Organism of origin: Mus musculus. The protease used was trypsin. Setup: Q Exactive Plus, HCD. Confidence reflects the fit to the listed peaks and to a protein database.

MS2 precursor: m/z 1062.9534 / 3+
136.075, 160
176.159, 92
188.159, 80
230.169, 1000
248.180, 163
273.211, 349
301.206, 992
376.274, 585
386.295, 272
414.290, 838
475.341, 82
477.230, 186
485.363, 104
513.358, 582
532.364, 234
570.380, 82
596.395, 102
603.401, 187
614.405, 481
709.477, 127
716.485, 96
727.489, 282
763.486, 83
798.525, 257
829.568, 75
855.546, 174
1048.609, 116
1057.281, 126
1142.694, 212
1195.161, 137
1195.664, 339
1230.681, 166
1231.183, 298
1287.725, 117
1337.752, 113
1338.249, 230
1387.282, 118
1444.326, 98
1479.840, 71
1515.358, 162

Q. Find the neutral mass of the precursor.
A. 3185.838 Da, from (m/z − 1.00728) × 3.

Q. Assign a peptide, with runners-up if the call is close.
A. {"(tmt)-AIVTLAGYNATTQEILRPSELLAGVK(tmt)": "confident"}

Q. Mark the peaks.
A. 136.075: immonium Y, 230.169: intact tag, 273.211: a1, 301.206: b1, 376.274: y1, 386.295: a2, 414.290: b2, 475.341: y2, 485.363: a3, 513.358: b3, 532.364: y3, 596.395: b4-H2O, 603.401: y4, 614.405: b4, 709.477: b5-H2O, 716.485: y5, 727.489: b5, 798.525: b6, 829.568: y6, 855.546: b7, 1057.281: precursor-NH3^3, 1142.694: y9, 1195.161: y20^2, 1195.664: y20^2 iso1, 1230.681: y21^2, 1231.183: y21^2 iso1, 1337.752: y23^2, 1338.249: y23^2 iso1, 1387.282: y24^2

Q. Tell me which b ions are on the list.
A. b1, b2, b3, b4, b5, b6 and b7.

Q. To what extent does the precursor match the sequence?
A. The theoretical m/z is 1062.9549, which gives an error of -1.4 ppm.

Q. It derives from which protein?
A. Nck-associated protein 1-like (Nckap1l, Q8K1X4), residues 720 to 745.

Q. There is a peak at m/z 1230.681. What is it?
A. The signal at m/z 1230.681 is annotated y21^2: the last 21 residues (AGYNATTQEILRPSELLAGVK), charge 2+.